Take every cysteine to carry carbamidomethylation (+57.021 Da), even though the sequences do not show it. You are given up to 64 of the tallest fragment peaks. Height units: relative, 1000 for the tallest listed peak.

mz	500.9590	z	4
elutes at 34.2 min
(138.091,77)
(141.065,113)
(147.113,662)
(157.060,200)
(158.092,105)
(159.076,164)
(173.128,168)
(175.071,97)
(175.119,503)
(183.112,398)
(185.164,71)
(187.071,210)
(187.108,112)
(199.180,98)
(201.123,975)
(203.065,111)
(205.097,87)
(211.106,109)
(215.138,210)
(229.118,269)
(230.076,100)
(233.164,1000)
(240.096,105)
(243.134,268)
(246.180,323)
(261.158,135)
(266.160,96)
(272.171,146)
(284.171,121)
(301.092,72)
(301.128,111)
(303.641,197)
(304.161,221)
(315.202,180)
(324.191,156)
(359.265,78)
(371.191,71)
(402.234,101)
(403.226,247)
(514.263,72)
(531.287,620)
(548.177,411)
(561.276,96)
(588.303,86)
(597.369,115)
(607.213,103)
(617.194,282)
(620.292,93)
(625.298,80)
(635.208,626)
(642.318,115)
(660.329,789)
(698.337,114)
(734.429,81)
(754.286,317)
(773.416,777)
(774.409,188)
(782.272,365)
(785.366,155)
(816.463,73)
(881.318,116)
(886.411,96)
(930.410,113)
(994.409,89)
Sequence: CR[Deamidated]DDSFFGETSHNYHK
Chance of being right: 0.25
Marked peaks:
147.113  y1
266.160  y2-H2O
284.171  y2
301.092  b2-NH3
548.177  b4
561.276  y4
607.213  a5
617.194  b5-H2O
635.208  b5
698.337  y5
782.272  b6
785.366  y6
886.411  y7

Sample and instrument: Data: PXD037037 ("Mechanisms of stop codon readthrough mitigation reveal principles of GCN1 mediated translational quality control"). The study's record names Caenorhabditis elegans and Homo sapiens. Digestion protease: trypsin. Recorded with HCD fragmentation (instrument: Q Exactive HF).